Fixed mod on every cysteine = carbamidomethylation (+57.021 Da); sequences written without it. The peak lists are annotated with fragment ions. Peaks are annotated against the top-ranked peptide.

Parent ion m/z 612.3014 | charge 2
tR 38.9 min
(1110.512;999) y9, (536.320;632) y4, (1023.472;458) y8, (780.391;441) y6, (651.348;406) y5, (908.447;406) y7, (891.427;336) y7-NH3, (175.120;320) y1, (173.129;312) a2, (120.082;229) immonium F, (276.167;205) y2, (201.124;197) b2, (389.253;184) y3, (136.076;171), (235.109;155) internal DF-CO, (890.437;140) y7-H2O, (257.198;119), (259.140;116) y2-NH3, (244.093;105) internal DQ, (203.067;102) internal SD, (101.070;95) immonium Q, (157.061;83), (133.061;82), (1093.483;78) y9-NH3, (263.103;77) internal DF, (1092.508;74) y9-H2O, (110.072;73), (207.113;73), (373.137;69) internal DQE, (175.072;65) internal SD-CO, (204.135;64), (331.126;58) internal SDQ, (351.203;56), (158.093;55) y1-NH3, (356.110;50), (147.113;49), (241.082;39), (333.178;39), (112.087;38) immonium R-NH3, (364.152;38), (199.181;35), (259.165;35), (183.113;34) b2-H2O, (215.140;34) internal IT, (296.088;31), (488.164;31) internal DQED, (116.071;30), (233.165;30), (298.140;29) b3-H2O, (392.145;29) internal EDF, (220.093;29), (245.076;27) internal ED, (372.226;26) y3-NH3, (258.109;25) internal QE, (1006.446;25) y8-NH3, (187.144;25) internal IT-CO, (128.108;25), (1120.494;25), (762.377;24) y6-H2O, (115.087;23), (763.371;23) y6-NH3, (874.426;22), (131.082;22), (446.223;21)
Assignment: ISDQEDFITR 99%
Precursor error: +4.3 ppm
Bonds covered: 9 of 9
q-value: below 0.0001
Neutral mass: 1222.588 Da

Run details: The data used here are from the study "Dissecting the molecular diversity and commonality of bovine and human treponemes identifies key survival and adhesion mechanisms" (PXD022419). Recorded for this sample: material: cell pellet. Protease: trypsin. MS/MS acquired on Q Exactive.